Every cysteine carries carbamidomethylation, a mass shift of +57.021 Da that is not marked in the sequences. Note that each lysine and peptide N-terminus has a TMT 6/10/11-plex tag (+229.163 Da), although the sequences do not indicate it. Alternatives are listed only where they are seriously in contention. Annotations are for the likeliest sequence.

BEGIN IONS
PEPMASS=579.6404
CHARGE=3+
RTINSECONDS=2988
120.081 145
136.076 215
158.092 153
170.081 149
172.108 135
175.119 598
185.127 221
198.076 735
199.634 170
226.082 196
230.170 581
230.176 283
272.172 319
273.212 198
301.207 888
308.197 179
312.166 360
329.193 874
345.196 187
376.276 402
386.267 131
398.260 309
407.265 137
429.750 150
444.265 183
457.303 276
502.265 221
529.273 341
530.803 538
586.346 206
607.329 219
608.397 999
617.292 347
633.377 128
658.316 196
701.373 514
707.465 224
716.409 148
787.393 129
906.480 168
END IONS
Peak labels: y(1)-NH3 (158.092), y(1) (175.119), tag ion (230.170), a(1) (273.212), b(1) (301.207), internal PPL (308.197), y(3)-NH3 (312.166), y(3) (329.193), b(2) (398.260), internal PPLV (407.265), y(5) (529.273), b(4) (608.397), y(6) (658.316), b(5) (707.465)
Match: APPLVENEEAEPGR [confident]
Modifications: only the fixed ones | Precursor mass error: +2.9 ppm | Explained intensity: 48% | Bonds covered: 8 of 13 | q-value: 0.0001 | Protein match: PDZ domain-containing protein GIPC1 (GIPC1, O14908) | Protein's organism: Homo sapiens | Stretches of unproven order: P3-L4, E6-E8, A10-E11, P12-G13

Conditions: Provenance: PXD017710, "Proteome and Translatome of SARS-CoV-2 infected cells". The sample derives from Homo sapiens. Sample conditions: run type: fraction series; material: cells; fraction: 1. Proteolysis: trypsin. Mass spectrometer: Q Exactive HF. Fragmentation method: HCD.